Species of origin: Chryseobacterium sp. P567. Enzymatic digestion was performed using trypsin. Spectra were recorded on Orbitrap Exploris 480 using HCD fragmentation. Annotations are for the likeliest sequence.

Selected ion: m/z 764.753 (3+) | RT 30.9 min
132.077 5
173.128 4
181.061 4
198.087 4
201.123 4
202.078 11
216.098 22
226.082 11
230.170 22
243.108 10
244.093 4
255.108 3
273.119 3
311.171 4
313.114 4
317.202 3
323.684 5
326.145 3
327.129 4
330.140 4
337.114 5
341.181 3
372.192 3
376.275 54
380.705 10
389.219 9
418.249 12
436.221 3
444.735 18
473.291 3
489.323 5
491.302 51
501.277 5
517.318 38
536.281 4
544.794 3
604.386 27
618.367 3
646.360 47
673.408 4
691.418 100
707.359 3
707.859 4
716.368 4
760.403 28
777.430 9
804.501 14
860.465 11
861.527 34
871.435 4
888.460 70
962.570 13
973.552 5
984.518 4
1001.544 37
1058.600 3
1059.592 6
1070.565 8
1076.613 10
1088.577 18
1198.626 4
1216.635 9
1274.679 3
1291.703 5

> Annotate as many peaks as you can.
  376.275 y1
  491.302 y2
  604.386 y3
  691.418 y4
  804.501 y5
  861.527 y6
  962.570 y7
  1076.613 y8
  1291.703 y10
  317.202 b1
  418.249 b2
  517.318 b3
  646.360 b4
  760.403 b5
  888.460 b6
  1001.544 b7
  1088.577 b8
  1216.635 b9
  473.291 y2-H2O
  673.408 y4-H2O
  1058.600 y8-H2O
  1059.592 y8-NH3
  1274.679 y10-NH3
  871.435 b6-NH3
  984.518 b7-NH3
  1070.565 b8-H2O
  1198.626 b9-H2O
  489.323 a3
  618.367 a4
  860.465 a6
  973.552 a7
  173.128 int. TV-CO
  198.087 int. SQ-H2O
  201.123 int. TV
  216.098 int. SQ
  226.082 int. EN-H2O
  243.108 int. NQ
  244.093 int. EN
  255.108 int. NTG-H2O
  273.119 int. NTG
  330.140 int. SQN
  230.170 tag ion

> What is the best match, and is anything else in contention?
[TMT6plex]-STVENQLSQNTGISIDK[TMT6plex], 99%

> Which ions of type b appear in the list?
b1, b2, b3, b4, b5, b6, b7, b8 and b9.

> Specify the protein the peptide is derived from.
DUF937 domain-containing protein (EU348_02055, A0A411DI01, Chryseobacterium indologenes), residues 97 to 113.

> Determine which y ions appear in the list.
y1, y2, y3, y4, y5, y6, y7, y8 and y10.

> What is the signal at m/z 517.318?
m/z: 517.318 | Ion: b3 | Description: the first 3 residues (STV), charge 1+